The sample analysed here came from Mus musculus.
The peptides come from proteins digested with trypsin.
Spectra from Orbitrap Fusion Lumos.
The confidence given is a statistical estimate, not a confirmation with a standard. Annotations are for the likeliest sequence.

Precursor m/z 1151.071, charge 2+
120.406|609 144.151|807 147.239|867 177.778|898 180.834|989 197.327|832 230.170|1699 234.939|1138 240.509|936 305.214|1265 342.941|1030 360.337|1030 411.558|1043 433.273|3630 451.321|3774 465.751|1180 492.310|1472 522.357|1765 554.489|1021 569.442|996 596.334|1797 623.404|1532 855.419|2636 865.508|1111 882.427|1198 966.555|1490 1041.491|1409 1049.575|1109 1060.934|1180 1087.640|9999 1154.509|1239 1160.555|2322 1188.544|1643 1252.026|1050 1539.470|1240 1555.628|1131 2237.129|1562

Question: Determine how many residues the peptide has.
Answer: The peptide is 15 residues long.

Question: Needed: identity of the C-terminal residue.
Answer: K (lysine).

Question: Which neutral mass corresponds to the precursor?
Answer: The neutral mass is 2300.127 Da, from (m/z − 1.00728) × 2.

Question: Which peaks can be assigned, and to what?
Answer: {"y1": 451.321, "y2": 522.357, "y3": 623.404, "y5": 865.508, "y6": 966.555, "b1": 433.273, "b2": 596.334, "b5": 855.419, "b7": 1041.491, "b8": 1188.544, "a8": 1160.555, "cleaved tag": 305.214}

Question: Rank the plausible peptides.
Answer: [TMTpro]-QYSGDEGFM[Oxidation]TQNTAK[TMTpro]
Estimated probability: 0.99
Could also be: nothing close

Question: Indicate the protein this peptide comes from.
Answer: Unconventional myosin-Vb (Myo5b, P21271), residues 1532 to 1546.

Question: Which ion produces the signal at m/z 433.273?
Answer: m/z 433.273 is b1: the first residue (Q), charge 1+.

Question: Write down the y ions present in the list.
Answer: y1, y2, y3, y5 and y6.